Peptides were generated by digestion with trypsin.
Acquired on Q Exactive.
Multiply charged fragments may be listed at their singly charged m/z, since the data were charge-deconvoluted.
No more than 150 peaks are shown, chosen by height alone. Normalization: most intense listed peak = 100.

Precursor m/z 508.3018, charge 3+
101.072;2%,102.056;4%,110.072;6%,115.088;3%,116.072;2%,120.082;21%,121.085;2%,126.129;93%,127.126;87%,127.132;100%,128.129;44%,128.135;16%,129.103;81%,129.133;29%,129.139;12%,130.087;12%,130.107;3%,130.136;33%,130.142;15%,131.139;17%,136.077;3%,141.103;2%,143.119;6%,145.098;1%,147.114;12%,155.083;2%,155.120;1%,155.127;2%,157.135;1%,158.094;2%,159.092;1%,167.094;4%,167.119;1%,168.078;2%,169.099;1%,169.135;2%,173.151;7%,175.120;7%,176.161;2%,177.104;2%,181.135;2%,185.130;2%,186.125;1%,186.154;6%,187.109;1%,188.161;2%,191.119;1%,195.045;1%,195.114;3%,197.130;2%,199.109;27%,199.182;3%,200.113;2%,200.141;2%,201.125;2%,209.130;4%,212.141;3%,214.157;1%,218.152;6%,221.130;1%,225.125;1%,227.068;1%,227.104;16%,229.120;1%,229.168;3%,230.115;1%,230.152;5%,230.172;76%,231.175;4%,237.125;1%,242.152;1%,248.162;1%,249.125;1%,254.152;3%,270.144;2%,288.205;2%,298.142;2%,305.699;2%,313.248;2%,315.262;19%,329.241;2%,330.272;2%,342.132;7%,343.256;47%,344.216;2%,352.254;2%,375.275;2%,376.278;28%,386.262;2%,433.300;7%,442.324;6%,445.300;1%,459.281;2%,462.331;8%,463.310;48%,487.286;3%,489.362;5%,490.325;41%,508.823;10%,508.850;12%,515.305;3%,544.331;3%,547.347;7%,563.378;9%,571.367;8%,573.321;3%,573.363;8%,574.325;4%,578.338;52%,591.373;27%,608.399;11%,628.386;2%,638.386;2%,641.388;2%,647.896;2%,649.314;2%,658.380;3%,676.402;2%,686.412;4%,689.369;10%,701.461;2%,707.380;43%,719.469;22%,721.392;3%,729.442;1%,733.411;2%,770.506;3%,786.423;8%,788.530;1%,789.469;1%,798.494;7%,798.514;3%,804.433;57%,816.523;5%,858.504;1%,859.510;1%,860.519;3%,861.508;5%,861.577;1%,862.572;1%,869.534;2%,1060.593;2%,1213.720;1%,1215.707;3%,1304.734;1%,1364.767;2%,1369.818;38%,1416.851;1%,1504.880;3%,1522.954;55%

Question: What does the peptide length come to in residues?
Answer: It contains 9 residues.

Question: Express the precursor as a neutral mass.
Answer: 1521.884 Da; that is (m/z − 1.00728) times 3.

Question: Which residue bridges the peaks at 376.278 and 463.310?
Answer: The gap equals 87.032 and corresponds to serine (S), which has a residue mass of 87.032.

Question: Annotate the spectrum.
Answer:
- 376.278: y1
- 463.310: y2
- 578.338: y3
- 707.380: y4
- 804.433: y5
- 719.469: b4
- 816.523: b5
- 1060.593: b7
- 445.300: y2-H2O
- 689.369: y4-H2O
- 786.423: y5-H2O
- 701.461: b4-H2O
- 798.514: b5-H2O
- 788.530: a5
- 342.132: int PED
- 102.056: immonium E
- 120.082: immonium F
- 230.172: whole tag
- 126.129: reporter
- 127.126: reporter
- 127.132: reporter
- 128.129: reporter
- 128.135: reporter
- 129.133: reporter
- 129.139: reporter
- 130.136: reporter
- 130.142: reporter
- 131.139: reporter
- 121.085: immonium F 13C
- 231.175: whole tag 13C

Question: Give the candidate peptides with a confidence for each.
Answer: LFTK[TMT6plex]PEDSK[TMT6plex], almost certain, 99%